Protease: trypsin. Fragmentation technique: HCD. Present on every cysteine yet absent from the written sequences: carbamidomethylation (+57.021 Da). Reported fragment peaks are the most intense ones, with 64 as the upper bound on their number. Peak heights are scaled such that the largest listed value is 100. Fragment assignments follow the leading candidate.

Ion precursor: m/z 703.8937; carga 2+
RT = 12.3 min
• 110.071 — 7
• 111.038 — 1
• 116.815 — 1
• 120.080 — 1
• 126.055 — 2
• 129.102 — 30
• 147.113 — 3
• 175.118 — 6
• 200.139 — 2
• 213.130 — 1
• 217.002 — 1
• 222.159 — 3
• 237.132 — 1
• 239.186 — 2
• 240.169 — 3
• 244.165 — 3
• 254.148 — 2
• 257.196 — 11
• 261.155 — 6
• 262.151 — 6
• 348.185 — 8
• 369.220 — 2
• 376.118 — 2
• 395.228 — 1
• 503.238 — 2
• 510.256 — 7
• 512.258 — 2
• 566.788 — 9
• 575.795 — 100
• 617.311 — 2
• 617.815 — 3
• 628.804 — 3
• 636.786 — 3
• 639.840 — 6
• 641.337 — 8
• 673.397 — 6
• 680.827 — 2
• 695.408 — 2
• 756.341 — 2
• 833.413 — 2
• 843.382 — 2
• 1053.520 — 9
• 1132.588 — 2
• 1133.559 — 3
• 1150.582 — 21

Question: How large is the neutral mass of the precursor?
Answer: 1405.773 Da, the result of (m/z minus 1.00728) times 2.

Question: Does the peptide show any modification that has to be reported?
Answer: Yes. The peptide carries the following: deamidation on N7.

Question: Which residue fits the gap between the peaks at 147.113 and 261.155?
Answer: Here the gap is 114.042, a match for asparagine (N) with its residue mass of 114.043.

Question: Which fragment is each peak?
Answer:
mz,ion
147.113,y_1 +K
261.155,y_2 +N
348.185,y_3 +S
641.337,y_6 +GHV
843.382,y_8 +SN(+0.98)
1053.520,y_10 +PL
1150.582,y_11 +P
575.795,y_11^2+
639.840,y_12^2+ +K
257.196,b_2 +KK
129.102,y_1-18
1132.588,y_11-18
1133.559,y_11-17
566.788,y_11-18^2+
239.186,b_2-18
240.169,b_2-17
237.132,int. HV
395.228,int. PPLS
510.256,int. PPLSN(+0.98)
110.071,immonium H

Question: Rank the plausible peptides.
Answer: {"KKPPLSN(+0.98)GHVSNK": 0.99}

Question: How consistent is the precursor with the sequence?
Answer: A theoretical m/z of 703.8912 puts the error at +3.6 ppm.